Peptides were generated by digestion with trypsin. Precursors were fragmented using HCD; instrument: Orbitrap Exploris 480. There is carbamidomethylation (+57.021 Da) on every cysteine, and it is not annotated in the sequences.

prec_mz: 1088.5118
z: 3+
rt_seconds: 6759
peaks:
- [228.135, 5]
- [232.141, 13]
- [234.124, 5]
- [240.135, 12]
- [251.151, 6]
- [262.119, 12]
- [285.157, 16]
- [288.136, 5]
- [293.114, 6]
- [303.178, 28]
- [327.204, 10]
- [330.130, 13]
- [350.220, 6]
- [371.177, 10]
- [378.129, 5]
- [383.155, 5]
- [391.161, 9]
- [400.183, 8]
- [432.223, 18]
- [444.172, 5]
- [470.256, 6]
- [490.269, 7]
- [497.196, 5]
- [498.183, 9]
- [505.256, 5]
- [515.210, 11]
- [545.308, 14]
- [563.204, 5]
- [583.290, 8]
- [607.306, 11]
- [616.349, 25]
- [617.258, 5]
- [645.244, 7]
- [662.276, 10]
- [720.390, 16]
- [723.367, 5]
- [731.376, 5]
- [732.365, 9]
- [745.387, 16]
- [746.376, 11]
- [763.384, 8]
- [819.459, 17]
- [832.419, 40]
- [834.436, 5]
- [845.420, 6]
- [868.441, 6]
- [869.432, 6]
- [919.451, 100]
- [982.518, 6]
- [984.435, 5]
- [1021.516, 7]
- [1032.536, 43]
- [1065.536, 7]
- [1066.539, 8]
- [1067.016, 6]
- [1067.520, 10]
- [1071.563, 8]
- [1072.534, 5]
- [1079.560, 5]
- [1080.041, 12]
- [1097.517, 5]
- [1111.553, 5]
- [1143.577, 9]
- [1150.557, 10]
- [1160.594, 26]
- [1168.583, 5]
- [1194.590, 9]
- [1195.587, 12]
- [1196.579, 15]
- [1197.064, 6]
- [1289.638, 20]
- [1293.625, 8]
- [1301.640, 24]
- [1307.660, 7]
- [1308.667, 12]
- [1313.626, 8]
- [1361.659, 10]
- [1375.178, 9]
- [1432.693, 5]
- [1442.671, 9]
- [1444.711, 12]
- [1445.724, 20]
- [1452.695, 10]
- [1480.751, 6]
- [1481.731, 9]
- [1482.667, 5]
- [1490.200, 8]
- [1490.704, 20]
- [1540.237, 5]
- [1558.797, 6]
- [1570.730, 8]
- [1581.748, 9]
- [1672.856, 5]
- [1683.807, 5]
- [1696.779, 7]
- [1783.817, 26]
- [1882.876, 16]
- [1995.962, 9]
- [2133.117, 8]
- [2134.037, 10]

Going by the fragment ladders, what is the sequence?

A precursor at m/z 1088.5118 with charge 3+ means a neutral mass of 3262.514 Da.

Take water plus a proton (19.018) as the start and read the y series from the C-terminus:
y2 232.141: +213.123 = maybe G + R, or N + V; order not shown
y3 303.178: +71.037 = A
y4 432.223: +129.045 = E
y5 545.308: +113.085 = L/I
y6 616.349: +71.041 = A
y7 745.387: +129.038 = E
y8 832.419: +87.032 = S
y9 919.451: +87.032 = S
y10 1032.536: +113.085 = L/I
y11 1160.594: +128.058 = Q
y12 1289.638: +129.044 = E
y13 1452.695: +163.057 = Y
y14 1581.748: +129.053 = E
y15 1696.779: +115.031 = D
y16 1783.817: +87.038 = S
y17 1882.876: +99.059 = V
y18 1995.962: +113.086 = L/I
What remains between the final y ion and the whole peptide (MH+)? 1267.56 = a stretch of undetermined residues

Reading the b ions from the N-terminus, with a proton (1.007) as the start:
b(n) 285.157: +284.150 = maybe Q + R; order not shown
b(n) 400.183: +115.026 = D
b(n) 515.210: +115.027 = D
b(n) 662.276: +147.066 = F

Joining the ladders at b 662.276 and y 1995.962: 606.29 = a stretch of undetermined residues

These singly charged ions give only part of the sequence: [284.150]DDF[606.29]LVSDEYEQLSSEALEA[213.123]. Leu and Ile weigh the same, so both are written L.

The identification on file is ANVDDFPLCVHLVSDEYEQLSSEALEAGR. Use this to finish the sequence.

284.150 Da is ANV, whose residues add up to 284.148.
606.29 Da is PLC[+57.0215]VH, whose residues add up to 606.295.
213.123 Da is GR, whose residues add up to 213.123.
Whole peptide: calculated 3262.509 Da, measured 3262.514.

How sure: 99%
What each peak is:
232.141,y2
251.151,HL internal
285.157,b3
293.114,EY internal
303.178,y3
330.130,VDD internal
350.220,VHL internal
371.177,PLC internal
378.129,DDF internal
383.155,b4-NH3
400.183,b4
432.223,y4
444.172,NVDD internal
497.196,b5-H2O
498.183,b5-NH3
515.210,b5
545.308,y5
607.306,PLCVH internal
616.349,y6
662.276,b6
720.390,PLCVHL internal
732.365,b13-NH3^2+
745.387,y7
832.419,y8
919.451,y9
1032.536,y10
1067.016,y19^2+
1067.520,y19^2+ 13C
1143.577,y11-NH3
1160.594,y11
1196.579,y21^2+
1289.638,y12
1301.640,y23^2+
1375.178,y24^2+
1432.693,y25^2+
1452.695,y13
1480.751,b13
1490.200,y26^2+
1490.704,y26^2+ 13C
1581.748,y14
1696.779,y15
1783.817,y16
1882.876,y17
1995.962,y18